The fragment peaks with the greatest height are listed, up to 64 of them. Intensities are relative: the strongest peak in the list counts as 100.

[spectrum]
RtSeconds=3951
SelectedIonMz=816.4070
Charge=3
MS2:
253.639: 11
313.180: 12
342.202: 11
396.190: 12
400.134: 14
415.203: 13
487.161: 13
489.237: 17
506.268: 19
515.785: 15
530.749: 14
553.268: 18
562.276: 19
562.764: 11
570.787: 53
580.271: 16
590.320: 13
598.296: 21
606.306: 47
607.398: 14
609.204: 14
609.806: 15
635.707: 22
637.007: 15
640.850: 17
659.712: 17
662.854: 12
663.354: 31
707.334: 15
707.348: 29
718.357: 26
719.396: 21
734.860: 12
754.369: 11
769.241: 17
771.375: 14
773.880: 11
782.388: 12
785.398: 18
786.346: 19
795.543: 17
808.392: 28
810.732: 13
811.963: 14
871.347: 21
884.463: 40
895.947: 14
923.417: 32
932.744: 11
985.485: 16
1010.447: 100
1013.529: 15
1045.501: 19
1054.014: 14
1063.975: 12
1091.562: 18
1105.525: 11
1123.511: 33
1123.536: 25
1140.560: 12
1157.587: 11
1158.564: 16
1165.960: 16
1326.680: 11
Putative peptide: ILDIN(+0.98)SQVQQALLSDTSNPAYR
Estimated confidence: 85%
Lower-ranked matches: ILDINSQ(+0.98)VQQALLSDTSNPAYR - 10%
Modifications: deamidation on N5
Molecular formula: C105H171N29O38
Monoisotopic mass: 2446.2340 Da
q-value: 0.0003
Assignments under the best match: 506.27 (y4) | 253.64 (y4 2+) | 707.35 (y6 +SN) | 808.39 (y7 +T) | 923.42 (y8 +D) | 1010.45 (y9 +S) | 1123.54 (y10 +L) | 562.28 (y10 2+) | 718.36 (y13 2+ +QAL) | 782.39 (y14 2+ +Q) | 895.95 (y16 2+ +QV) | 342.20 (b3 +ILD) | 785.40 (b7) | 884.46 (b8 +V) | 489.24 (y4-NH3) | 396.19 (y7-NH3 2+) | 1105.53 (y10-H2O) | 553.27 (y10-H2O 2+) | 609.81 (y11-H2O 2+) | 773.88 (y14-NH3 2+) | 1158.56 (y21-H2O 2+) | 810.73 (p-NH3 3+)

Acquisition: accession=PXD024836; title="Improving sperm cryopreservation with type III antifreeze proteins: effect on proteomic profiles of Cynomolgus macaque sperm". Conditions of this sample: organism: Macaca fascicularis; material: sperm. Enzymatic digestion was performed using trypsin. Instrument used: timsTOF Pro.